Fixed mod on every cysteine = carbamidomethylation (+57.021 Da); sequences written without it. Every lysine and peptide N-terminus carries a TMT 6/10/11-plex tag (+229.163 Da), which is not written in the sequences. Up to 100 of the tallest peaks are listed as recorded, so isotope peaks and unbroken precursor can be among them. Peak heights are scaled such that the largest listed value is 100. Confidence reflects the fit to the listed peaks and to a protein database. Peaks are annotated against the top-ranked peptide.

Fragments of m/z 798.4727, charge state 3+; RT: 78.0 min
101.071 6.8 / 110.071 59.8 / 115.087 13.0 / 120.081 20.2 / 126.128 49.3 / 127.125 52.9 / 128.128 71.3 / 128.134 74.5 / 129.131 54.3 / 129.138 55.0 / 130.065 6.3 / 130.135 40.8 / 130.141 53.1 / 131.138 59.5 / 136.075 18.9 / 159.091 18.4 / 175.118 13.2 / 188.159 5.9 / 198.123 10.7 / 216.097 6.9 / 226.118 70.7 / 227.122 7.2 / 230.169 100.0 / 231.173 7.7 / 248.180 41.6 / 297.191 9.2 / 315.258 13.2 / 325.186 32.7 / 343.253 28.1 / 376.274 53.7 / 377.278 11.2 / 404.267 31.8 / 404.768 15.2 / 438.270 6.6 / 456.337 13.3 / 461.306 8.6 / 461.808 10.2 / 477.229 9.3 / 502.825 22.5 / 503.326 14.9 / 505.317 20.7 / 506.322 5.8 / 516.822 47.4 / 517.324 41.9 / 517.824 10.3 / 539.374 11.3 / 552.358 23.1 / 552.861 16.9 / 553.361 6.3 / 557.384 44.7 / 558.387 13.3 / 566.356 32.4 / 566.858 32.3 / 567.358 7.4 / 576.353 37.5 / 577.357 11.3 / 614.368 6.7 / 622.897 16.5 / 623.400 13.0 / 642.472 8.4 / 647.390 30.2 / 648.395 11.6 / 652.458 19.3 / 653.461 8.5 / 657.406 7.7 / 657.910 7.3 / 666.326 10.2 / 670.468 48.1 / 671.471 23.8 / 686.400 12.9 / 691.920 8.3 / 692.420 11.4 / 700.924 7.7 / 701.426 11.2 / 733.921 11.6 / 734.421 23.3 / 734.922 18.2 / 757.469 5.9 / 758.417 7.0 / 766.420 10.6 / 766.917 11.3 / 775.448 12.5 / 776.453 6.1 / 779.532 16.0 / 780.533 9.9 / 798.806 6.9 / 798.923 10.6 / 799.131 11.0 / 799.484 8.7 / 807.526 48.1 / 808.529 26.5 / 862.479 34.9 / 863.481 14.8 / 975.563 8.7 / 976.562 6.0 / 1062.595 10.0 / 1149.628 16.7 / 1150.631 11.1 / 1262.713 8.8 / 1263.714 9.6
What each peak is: 376.274 [y1+] | 505.317 [y2+] | 576.353 [y3+] | 647.390 [y4+] | 775.448 [y5+] | 862.479 [y6+] | 975.563 [y7+] | 1062.595 [y8+] | 1149.628 [y9+] | 1262.713 [y10+] | 343.253 [b1+] | 456.337 [b2+] | 557.384 [b3+] | 670.468 [b4+] | 807.526 [b5+] | 404.267 [b5++] | 516.822 [b7++] | 566.356 [b8++] | 622.897 [b9++] | 758.417 [y5-NH3+] | 539.374 [b3-H2O+] | 652.458 [b4-H2O+] | 657.406 [b10-H2O++] | 700.924 [b11-H2O++] | 757.469 [b12-H2O++] | 315.258 [a1+] | 642.472 [a4+] | 779.532 [a5+] | 198.123 [int(PQ-CO)] | 216.097 [int(SQ)] | 226.118 [int(PQ)] | 325.186 [int(PQV)] | 438.270 [int(PQVL)] | 101.071 [immonium Q] | 110.071 [immonium H] | 230.169 [tag ion] | 126.128 [reporter ion] | 127.125 [reporter ion] | 128.128 [reporter ion] | 128.134 [reporter ion] | 129.131 [reporter ion] | 129.138 [reporter ion] | 130.135 [reporter ion] | 130.141 [reporter ion] | 131.138 [reporter ion] | 227.122 [int(PQ) isotope] | 231.173 [tag ion isotope] | 377.278 [y1+ isotope] | 404.768 [b5++ isotope] | 506.322 [y2+ isotope] | 517.324 [b7++ isotope] | 517.824 [b7++ 2nd isotope] | 558.387 [b3+ isotope] | 566.858 [b8++ isotope] | 567.358 [b8++ 2nd isotope] | 577.357 [y3+ isotope] | 623.400 [b9++ isotope] | 648.395 [y4+ isotope] | 653.461 [b4-H2O+ isotope] | 657.910 [b10-H2O++ isotope] | 671.471 [b4+ isotope] | 701.426 [b11-H2O++ isotope] | 776.453 [y5+ isotope] | 780.533 [a5+ isotope] | 808.529 [b5+ isotope] | 863.481 [y6+ isotope] | 976.562 [y7+ isotope] | 1150.631 [y9+ isotope] | 1263.714 [y10+ isotope]
Peptide call: ILTIHPQVLSSLSQAAEK
Confidence in the match: 99%
Other candidates: -
Modifications: only the fixed ones; Precursor error: -5.5 ppm; Explained intensity: 81%; Bonds covered: 16 of 17; Protein: E3 ubiquitin-protein ligase RNF213 (Rnf213, E9Q555); Position in protein: 3781-3798; Neutral mass: 2392.396 Da; Residues whose order the peaks leave open: P6-Q7

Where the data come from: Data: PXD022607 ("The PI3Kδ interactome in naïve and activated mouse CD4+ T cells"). Sampled organism(s): Mus musculus. Sample details: material: CD4+ T cell blasts; extract: streptavidin affinity purification; mixed: p110δ-AviTag vs control pull-down, unstimulated vs TCR-stimulated. Digested with trypsin. The fragmentation method was HCD, and the measurements were made on Q Exactive Plus.